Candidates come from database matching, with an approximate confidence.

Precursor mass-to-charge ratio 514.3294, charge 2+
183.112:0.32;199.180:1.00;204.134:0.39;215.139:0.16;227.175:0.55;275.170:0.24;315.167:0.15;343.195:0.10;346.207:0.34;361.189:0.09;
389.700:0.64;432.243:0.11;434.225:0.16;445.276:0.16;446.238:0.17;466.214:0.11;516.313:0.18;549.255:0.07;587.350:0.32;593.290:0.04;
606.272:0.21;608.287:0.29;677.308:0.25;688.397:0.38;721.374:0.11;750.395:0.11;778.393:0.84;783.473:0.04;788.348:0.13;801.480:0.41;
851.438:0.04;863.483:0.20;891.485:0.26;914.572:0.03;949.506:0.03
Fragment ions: y2 204.134; y3 275.170; y4 346.207; y5 445.276; y6 516.313; y7 587.350; y8 688.397; y9 801.480; y10 914.572; b2 227.175; y9-H2O 783.473; a2 199.180; LT internal 215.139; TAAV internal 343.195
Candidate: LLLTAAVAAGK
Chance of being right: 0.99
Precursor mass error: +0.5 ppm
Backbone bonds with an ion: 9 of 10
Taxon: Salmo salar
Looks chimeric with: HRGDAAIGILELQAGDTEGK (4+, m/z 513.52): y4 434.225; b4 466.214; y6 606.272; b6 608.287; y7 677.308; b7 721.374; b8 778.393

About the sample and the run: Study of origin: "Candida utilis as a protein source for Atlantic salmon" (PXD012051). The material is from Salmo salar. Protease for the digest: trypsin. The measurements were made on Q Exactive.